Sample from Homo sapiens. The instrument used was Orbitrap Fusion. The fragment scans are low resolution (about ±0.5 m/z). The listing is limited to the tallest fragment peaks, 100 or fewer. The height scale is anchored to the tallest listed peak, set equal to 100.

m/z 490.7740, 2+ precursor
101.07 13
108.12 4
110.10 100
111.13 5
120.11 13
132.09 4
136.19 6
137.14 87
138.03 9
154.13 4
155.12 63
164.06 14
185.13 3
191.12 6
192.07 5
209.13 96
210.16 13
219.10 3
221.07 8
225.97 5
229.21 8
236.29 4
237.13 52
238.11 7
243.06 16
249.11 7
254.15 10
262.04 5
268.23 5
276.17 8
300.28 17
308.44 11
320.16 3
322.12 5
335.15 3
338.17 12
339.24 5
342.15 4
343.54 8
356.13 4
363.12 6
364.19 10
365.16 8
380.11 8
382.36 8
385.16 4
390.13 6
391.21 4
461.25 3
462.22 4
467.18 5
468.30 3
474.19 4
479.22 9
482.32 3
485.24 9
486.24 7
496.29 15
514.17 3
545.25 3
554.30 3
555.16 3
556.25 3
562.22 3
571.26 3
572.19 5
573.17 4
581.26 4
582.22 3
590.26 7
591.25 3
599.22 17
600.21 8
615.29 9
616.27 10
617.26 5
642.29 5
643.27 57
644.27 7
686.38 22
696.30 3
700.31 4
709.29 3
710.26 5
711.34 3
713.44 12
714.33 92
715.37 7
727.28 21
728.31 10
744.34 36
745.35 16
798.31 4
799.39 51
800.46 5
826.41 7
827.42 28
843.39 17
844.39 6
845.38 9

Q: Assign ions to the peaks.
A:
mz,ion
120.11,imm F
137.14,y1-H2O
155.12,y1
209.13,a2
219.10,b2-H2O
237.13,b2
243.06,b4^2+
254.15,y2
300.28,b5^2+
320.16,b3-H2O
338.17,b3
467.18,b4-H2O
479.22,y4-NH3
485.24,b4
496.29,y4
581.26,b5-H2O
599.22,b5
600.21,b5 isotope
643.27,y5
644.27,y5 isotope
709.29,b6-H2O
710.26,b6-NH3
711.34,b6-NH3 isotope
727.28,b6
728.31,b6 isotope
744.34,y6
745.35,y6 isotope
843.39,y7
844.39,y7 isotope

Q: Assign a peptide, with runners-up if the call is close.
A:
1. HVTFNQVK[+8.0142] [0.99]